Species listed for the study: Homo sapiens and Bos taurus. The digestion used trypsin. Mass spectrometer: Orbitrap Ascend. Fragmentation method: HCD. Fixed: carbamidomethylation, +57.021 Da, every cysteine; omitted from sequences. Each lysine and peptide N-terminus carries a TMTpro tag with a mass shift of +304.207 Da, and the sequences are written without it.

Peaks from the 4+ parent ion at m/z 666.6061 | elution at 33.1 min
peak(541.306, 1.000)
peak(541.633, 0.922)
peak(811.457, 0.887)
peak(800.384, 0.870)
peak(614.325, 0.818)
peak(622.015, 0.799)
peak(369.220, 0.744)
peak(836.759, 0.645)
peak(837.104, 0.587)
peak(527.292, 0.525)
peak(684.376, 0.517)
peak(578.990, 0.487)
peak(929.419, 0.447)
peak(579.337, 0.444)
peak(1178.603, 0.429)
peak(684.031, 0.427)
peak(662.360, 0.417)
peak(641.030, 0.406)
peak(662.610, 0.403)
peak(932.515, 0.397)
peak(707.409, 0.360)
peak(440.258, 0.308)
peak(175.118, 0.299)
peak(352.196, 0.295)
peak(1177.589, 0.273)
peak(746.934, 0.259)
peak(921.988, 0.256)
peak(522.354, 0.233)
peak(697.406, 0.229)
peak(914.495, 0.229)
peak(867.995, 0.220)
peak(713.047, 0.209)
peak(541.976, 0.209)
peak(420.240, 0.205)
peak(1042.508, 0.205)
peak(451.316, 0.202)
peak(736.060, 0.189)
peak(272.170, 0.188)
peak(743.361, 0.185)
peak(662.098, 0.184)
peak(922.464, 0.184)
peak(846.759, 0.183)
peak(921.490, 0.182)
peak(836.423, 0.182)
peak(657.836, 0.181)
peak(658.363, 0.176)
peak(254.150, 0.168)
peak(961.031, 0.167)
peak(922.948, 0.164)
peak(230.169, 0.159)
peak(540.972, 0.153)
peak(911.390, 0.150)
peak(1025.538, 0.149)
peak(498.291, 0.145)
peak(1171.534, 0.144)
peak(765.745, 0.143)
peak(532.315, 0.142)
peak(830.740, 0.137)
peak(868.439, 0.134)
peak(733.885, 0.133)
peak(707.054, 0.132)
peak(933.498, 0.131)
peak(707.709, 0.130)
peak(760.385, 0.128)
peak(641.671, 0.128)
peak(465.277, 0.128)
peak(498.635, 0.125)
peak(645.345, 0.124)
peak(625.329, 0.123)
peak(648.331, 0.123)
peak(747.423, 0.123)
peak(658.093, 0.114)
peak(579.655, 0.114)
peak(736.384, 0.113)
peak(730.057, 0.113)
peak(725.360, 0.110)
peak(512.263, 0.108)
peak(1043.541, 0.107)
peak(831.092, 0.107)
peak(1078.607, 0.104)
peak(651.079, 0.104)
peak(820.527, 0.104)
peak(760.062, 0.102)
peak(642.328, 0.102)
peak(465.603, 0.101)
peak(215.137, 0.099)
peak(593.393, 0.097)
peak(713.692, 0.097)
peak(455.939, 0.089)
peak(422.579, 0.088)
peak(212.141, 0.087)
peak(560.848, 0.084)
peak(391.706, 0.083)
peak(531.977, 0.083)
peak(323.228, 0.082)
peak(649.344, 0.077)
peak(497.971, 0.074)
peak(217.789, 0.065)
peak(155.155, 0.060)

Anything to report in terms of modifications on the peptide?
No, none.

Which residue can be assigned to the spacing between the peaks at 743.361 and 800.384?
Observed 57.023, residue mass 57.021, matched to glycine (G).

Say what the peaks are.
mz,ion
175.118,y1 +R
272.170,y2 +P
369.220,y3 +P
440.258,y4 +A
527.292,y5 +S
614.325,y6 +S
743.361,y7 +E
800.384,y8 +G
929.419,y9 +E
1042.508,y10 +L
1171.534,y11 +E
422.579,b5^3
697.406,b6^2 +Q
465.277,b6^3
746.934,b7^2 +V
498.291,b7^3
811.457,b8^2 +E
541.306,b8^3
867.995,b9^2 +L
578.990,b9^3
932.515,b10^2 +E
622.015,b10^3
961.031,b11^2 +G
641.030,b11^3
1025.538,b12^2 +E
684.031,b12^3
713.047,b13^3 +S
765.745,b15^3 +SA
352.196,y3-NH3
725.360,y7-H2O
662.098,prec-H2O^4
662.360,prec-NH3^4
662.610,prec-NH3^4 isotope

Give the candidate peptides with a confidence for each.
KRDQEQVELEGESSAPPR
P(correct): 0.99
Other contenders: n/a

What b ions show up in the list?
b5, b6, b7, b8, b9, b10, b11, b12, b13 and b15.

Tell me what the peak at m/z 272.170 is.
The ion y2 gives the peak at m/z 272.170; it corresponds to the last 2 residues (PR), charge 1+.